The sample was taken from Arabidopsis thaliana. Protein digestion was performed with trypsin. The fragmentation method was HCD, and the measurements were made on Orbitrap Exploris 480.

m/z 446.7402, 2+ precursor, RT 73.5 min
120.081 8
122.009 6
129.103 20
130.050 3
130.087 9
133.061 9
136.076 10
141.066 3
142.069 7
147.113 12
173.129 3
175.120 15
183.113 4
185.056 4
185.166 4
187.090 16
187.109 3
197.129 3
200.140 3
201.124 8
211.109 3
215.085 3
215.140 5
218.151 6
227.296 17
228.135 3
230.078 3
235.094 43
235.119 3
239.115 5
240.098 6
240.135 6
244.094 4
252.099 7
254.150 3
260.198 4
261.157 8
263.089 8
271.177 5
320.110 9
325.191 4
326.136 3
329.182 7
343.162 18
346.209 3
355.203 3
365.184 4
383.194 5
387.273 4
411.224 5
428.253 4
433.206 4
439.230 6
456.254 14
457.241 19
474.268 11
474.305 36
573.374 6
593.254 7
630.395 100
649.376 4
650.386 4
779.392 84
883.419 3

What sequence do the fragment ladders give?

The precursor is at m/z 446.7402, its charge is 2+, and its neutral mass is 891.466 Da.

Starting from water plus a proton (19.018), the y series reads from the C-terminus:
y1 175.120: +156.102 = R
y3 387.273: +212.153 = a gap, perhaps L/I + V
y4 474.305: +87.032 = S
y5 573.374: +99.069 = V
y6 630.395: +57.021 = G
y7 779.392: +148.997 = C(+45.99)
Beyond the last y ion, up to the whole peptide (MH+): 113.08 = L/I

b series read N-terminus first; origin at a proton (1.007):
b2 263.089: +262.082 = a gap, perhaps C(+45.99) + L/I, or D + F, or D + M(+15.99), or M + M
b3 320.110: +57.021 = G

These singly charged ions give only part of the sequence: LC[+45.9877]GVS[gap 212.153]R. Any L could be I.

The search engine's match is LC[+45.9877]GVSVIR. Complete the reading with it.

212.153 Da is VI, whose residues add up to 212.152.
Its calculated mass is 891.467 Da, and the precursor gives 891.466.

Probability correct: 0.99
Fragment ions: 175.120 (y1), 187.109 (internal-VS), 235.094 (a2), 263.089 (b2), 271.177 (y2-NH3), 320.110 (b3), 387.273 (y3), 474.305 (y4), 573.374 (y5), 630.395 (y6), 779.392 (y7)